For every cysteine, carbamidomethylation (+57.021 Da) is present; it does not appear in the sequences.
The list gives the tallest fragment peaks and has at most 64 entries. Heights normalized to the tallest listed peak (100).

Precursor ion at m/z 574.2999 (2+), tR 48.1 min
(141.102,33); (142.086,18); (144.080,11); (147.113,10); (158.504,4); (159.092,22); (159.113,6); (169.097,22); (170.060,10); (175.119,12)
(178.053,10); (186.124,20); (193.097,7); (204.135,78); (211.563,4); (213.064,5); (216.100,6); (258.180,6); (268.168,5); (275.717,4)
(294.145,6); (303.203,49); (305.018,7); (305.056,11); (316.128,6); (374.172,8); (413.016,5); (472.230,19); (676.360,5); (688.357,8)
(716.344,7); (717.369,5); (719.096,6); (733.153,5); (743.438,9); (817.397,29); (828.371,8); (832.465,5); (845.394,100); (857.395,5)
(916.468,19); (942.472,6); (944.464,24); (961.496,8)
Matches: not identified
Measured neutral mass: 1146.585 Da

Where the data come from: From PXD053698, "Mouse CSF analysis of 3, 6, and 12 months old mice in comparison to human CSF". Species listed for the study: Homo sapiens and Mus musculus. The digest was prepared with trypsin. Instrument: Q Exactive, HCD.